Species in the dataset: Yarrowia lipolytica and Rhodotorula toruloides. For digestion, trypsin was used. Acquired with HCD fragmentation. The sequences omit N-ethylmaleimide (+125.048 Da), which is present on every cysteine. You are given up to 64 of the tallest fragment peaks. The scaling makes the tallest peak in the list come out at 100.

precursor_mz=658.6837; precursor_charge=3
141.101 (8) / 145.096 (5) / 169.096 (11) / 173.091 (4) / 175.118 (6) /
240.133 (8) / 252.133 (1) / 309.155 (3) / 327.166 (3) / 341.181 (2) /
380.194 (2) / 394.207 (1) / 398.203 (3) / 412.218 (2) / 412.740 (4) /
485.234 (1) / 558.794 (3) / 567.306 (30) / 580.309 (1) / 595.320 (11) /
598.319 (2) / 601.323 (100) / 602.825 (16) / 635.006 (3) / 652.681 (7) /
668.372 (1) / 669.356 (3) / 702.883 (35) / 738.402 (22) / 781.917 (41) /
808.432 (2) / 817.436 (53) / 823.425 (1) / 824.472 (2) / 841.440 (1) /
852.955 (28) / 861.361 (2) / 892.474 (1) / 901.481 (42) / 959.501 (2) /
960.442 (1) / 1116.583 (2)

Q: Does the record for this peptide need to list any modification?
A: The answer is no.

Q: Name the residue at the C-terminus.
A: Arginine [R].

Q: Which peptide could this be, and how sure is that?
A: ATPAASASLAPPDRPAPLDR
Probability: 99%

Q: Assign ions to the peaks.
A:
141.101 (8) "PA-CO internal" / 145.096 (5) "a2" / 169.096 (11) "PA internal" / 173.091 (4) "b2" / 175.118 (6) "y1" /
240.133 (8) "PAA internal" / 252.133 (1) "b3-H2O" / 309.155 (3) "?" / 327.166 (3) "PAAS internal" / 341.181 (2) "b4" /
380.194 (2) "?" / 394.207 (1) "b5-H2O" / 398.203 (3) "PAASA internal" / 412.218 (2) "b5" / 412.740 (4) "y7++" /
485.234 (1) "PAASAS internal" / 558.794 (3) "y10-NH3++" / 567.306 (30) "y10++" / 580.309 (1) "?" / 595.320 (11) "?" /
598.319 (2) "?" / 601.323 (100) "y18+++" / 602.825 (16) "y11++" / 635.006 (3) "y19+++" / 652.681 (7) "precursor-H2O+++" /
668.372 (1) "y6" / 669.356 (3) "?" / 702.883 (35) "y13++" / 738.402 (22) "y14++" / 781.917 (41) "y15++" /
808.432 (2) "y16-H2O++" / 817.436 (53) "y16++" / 823.425 (1) "b10-H2O" / 824.472 (2) "y7" / 841.440 (1) "b10" /
852.955 (28) "y17++" / 861.361 (2) "?" / 892.474 (1) "y18-H2O++" / 901.481 (42) "y18++" / 959.501 (2) "?" /
960.442 (1) "?" / 1116.583 (2) "y10-NH3"